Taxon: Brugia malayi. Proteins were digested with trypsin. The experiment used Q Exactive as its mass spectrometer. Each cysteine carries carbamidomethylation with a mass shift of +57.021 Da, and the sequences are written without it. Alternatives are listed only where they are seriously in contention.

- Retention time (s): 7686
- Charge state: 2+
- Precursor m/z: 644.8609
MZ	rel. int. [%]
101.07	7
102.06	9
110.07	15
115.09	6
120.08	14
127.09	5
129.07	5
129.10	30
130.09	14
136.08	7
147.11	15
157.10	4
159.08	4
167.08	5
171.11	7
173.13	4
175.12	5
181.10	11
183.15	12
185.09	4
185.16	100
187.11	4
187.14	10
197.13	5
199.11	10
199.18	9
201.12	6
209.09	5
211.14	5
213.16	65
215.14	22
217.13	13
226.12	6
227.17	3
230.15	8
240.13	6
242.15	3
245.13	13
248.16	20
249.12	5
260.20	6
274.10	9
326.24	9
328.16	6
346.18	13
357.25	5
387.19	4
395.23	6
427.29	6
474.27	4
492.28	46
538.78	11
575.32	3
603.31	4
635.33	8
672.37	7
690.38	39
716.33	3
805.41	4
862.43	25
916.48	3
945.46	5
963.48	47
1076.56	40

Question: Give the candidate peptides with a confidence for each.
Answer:
#1 VIITGDPTPFTK: 0.99

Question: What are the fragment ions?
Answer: 185.16 [a2]; 213.16 [b2]; 963.48 [y9]; 492.28 [y4]; 1076.56 [y10]; 690.38 [y6]; 129.10 [y1-H2O]; 862.43 [y8]; 215.14 [int(IT)]; 248.16 [y2]; 147.11 [y1]; 130.09 [y1-NH3]; 120.08 [immonium F]; 217.13 [int(PF-CO)]; 346.18 [int(TPF)]; 245.13 [int(PF)]; 538.78 [y10^2]; 181.10 [int(PT-H2O)]; 199.11 [int(PT)]; 187.14 [int(IT-CO)]; 326.24 [b3]; 274.10 [int(TGD)]; 199.18 [int(II-CO)]; 230.15 [y2-H2O]; 672.37 [y6-H2O]; 171.11 [int(PT-CO)]; 395.23 [y3]; 427.29 [b4]; 328.16 [int(TPF-H2O)]; 249.12 [int(FT)]; 197.13 [int(IT-H2O)]; 945.46 [y9-H2O]; 474.27 [y4-H2O]; 805.41 [y7]; 159.08 [int(TG)]; 387.19 [int(ITGD)]; 227.17 [int(II)]; 575.32 [y5-H2O]

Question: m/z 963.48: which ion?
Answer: At m/z 963.48 the ion is y9, which denotes the last 9 residues (TGDPTPFTK), charge 1+.

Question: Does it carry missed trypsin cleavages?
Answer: No site was missed.